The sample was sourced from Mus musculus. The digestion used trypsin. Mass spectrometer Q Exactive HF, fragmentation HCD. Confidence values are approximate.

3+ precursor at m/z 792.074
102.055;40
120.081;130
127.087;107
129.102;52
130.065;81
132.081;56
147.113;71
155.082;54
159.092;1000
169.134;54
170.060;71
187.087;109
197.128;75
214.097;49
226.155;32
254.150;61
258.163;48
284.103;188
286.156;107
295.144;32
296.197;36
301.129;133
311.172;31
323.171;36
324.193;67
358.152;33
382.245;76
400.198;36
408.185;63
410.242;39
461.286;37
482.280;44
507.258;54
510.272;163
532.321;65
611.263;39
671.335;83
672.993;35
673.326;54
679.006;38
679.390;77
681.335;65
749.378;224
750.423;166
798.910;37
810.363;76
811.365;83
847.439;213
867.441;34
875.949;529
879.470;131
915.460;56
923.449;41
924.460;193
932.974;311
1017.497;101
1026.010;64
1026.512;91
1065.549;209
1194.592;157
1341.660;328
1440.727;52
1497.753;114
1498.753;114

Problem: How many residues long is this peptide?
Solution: It has 21 residues.

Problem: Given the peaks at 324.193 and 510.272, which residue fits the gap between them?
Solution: Here the gap is 186.079, a match for tryptophan (W) with its residue mass of 186.079.

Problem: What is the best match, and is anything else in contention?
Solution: {"(-17.03)-QIVWNGPVGVFEWEAFARGTK": "99%"}

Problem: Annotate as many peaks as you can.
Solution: 159.092 Imm-W | 875.949 y16++ | 1341.660 y11+ | 932.974 y17++ | 749.378 y13++ | 847.439 y15++ | 1065.549 y9+ | 924.460 y17-NH3++ | 750.423 y7+ | 510.272 b4+ | 1194.592 y10+ | 301.129 int WN | 879.470 y8+ | 120.081 Imm-F | 1497.753 y13+ | 1498.753 y13+ M+1 | 127.087 int GP-CO | 286.156 int VW | 1017.497 y18-NH3++ | 1026.512 b18-H2O++ | 671.335 y11++ | 679.390 y6+ | 197.128 a2+ | 147.113 y1+ | 324.193 b3+ | 681.335 b6+ | 532.321 y5+ | 1026.010 y18++ | 254.150 int GPV | 155.082 int GP | 129.102 y1-H2O+ | 1440.727 y12+ | 258.163 int VW-CO | 482.280 a4+ | 102.055 Imm-E | 798.910 y14++ | 461.286 y4+ | 400.198 int VWN | 296.197 a3+ | 867.441 y16-NH3++ | 358.152 int WNG | 311.172 int GPVG

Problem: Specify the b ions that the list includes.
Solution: b3, b4 and b6.

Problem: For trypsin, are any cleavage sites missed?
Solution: The number of missed sites is 1: after R18.